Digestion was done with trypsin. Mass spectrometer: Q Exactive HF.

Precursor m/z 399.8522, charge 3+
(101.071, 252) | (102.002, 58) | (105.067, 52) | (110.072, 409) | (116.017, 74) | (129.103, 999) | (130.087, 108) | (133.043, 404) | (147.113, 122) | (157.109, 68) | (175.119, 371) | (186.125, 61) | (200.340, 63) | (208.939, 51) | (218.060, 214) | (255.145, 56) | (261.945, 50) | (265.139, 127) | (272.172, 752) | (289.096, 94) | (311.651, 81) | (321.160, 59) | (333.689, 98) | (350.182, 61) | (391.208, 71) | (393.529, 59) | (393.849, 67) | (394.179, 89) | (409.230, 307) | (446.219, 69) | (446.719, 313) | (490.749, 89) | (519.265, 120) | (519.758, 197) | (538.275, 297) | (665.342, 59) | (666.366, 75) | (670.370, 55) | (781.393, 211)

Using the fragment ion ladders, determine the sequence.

Precursor record: m/z 399.8522 | charge 3+ | neutral mass 1196.535 Da.

y ladder, read from the C-terminal end, beginning with water plus a proton (19.018):
y1 175.119: +156.101 = R
y2 272.172: +97.053 = P
y3 409.230: +137.058 = H
y4 538.275: +129.045 = E
y5 666.366: +128.091 = K
y6 781.393: +115.027 = D
Delta (MH+ - last y): 416.15 = an unassigned stretch

Beginning at a proton (1.007), read the b ions from the N-terminus:
b2 218.060: +217.053 = a mass that would fit C(+57.02) + G
b3 289.096: +71.036 = A

Across the two ladders, b 289.096 to the complement of y 781.393: 128.06 = Q

That gives (217.053 Da)AQDKEHPR; these steps do not settle the rest.

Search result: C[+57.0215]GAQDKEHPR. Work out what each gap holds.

C[+57.0215]G accounts for the 217.053 gap (calc. 217.052).
Its calculated mass is 1196.536 Da, and the precursor gives 1196.535.

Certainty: very strong
Explained peaks: y1 +R = 175.119, y2 +P = 272.172, y3 +H = 409.230, y4 +E = 538.275, y5 +K = 666.366, y5++ = 333.689, y6 +D = 781.393, y6++ = 391.208, y8++ +AQ = 490.749, y9++ +G = 519.265, b2 +C[+57.0215]G = 218.060, b3 +A = 289.096, y1-H2O = 157.109, y2-NH3 = 255.145, y7-H2O++ = 446.219, y7-NH3++ = 446.719, a1 = 133.043, parent-H2O+++ = 393.849, parent-NH3+++ = 394.179, immonium Q = 101.071, immonium H = 110.072